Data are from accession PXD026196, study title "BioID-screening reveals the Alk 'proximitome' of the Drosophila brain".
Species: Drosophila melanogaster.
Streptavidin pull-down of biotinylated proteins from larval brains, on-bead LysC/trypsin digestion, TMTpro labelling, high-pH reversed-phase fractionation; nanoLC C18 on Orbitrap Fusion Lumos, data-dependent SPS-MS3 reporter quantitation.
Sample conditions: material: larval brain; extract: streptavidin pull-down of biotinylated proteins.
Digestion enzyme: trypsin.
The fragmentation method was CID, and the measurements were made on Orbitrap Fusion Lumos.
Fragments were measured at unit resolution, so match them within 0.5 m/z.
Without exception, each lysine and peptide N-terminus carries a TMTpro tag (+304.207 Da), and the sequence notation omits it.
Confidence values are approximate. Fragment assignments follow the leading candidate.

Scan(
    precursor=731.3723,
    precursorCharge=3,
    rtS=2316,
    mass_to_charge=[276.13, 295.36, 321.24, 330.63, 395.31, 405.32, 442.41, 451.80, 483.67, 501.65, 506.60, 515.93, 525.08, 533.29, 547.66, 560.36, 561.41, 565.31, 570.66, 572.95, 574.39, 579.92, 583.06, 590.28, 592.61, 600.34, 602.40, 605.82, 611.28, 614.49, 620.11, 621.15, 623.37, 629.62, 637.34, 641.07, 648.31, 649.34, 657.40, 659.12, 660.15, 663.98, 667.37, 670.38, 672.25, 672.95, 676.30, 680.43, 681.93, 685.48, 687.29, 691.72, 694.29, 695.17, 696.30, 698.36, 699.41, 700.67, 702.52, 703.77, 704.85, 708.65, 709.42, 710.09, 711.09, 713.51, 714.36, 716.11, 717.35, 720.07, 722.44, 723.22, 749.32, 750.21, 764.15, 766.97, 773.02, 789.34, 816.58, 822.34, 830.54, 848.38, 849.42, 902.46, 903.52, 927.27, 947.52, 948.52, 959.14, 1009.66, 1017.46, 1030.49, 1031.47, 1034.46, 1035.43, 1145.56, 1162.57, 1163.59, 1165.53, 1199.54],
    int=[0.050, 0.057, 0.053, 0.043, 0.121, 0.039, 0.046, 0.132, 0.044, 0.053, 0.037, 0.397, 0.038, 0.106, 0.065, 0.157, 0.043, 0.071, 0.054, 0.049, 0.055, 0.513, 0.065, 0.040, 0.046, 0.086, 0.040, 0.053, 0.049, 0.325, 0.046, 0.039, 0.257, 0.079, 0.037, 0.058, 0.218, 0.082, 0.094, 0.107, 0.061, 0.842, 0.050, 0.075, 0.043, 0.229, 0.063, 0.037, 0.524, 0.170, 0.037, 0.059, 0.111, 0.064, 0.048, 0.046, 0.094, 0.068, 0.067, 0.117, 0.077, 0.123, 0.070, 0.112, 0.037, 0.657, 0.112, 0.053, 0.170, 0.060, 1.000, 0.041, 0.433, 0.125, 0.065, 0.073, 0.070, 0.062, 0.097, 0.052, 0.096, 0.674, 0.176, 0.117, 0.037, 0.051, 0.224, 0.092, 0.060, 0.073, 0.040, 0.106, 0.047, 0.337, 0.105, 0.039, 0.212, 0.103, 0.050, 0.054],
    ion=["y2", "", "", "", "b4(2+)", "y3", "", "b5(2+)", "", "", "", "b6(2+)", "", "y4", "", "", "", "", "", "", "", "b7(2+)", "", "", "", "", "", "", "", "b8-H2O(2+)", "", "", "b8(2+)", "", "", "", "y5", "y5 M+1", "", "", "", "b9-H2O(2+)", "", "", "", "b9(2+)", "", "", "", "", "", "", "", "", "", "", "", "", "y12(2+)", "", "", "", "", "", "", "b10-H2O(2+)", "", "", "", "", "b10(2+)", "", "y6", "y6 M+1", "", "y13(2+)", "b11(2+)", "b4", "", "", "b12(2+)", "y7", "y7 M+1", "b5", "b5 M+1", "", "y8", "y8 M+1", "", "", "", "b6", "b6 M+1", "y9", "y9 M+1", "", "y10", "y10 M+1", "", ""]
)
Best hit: HM[+15.9949]AELQQSVVTDQETR
Estimated probability: 99%
Monoisotopic mass: 2191.0864 Da
Mass error: +4.0 ppm
Share of listed intensity explained: 63%
Bonds covered: 12 of 15
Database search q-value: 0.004
From protein: Protein still life, isoform SIF type 1 (sif, P91621)
Location: 990-1005
Organism: Drosophila melanogaster
Neutral mass: 2191.095 Da